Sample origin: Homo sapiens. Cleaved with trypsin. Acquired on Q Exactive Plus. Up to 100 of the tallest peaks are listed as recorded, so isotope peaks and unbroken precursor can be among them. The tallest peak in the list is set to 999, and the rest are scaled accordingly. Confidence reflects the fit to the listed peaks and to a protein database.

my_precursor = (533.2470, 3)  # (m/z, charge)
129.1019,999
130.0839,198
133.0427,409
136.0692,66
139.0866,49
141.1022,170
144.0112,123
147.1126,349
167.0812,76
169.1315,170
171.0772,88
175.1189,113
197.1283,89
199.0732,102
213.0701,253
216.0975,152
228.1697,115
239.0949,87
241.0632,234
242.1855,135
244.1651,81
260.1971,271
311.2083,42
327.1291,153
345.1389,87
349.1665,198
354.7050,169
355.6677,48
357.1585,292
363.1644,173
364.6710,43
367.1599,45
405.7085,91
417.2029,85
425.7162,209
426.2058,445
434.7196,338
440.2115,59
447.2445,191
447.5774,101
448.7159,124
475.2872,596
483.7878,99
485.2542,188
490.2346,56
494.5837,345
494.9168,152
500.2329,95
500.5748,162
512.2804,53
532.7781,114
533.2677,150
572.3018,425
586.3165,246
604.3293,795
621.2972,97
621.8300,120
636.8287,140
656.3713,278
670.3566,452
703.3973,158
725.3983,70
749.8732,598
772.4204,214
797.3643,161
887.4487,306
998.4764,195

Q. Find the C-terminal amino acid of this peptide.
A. Lysine, written K.

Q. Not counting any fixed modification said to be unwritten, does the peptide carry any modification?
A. Yes, this peptide has carbamidomethylation on C1 and phosphorylation on S7.

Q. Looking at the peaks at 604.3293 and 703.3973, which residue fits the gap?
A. It works out to 99.0680, which fits valine (V) (residue mass 99.0684).

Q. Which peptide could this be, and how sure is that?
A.
1) C(cam)PVKQDS(ph)VESQLK (prob. 0.99)

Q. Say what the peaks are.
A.
y1-H2O+	129.10
y1-NH3+	130.08
a1+	133.04
y1+	147.11
PV-CO internal	169.13
PV internal	197.13
SQ internal	216.10
VK internal	228.17
y2-H2O+	242.19
y2+	260.20
ESQ-H2O internal	327.13
ESQ internal	345.14
b6-H2O++	355.67
b3+	357.16
b6++	364.67
b8-H3PO4++	448.72
y4+	475.29
b4+	485.25
y10-H3PO4++	572.30
y5-H2O+	586.32
y5+	604.33
y10++	621.30
y6+	703.40
y7-H3PO4+	772.42
b7-H3PO4+	797.36
y8-H3PO4+	887.45

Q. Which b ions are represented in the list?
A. b3, b4 and b6.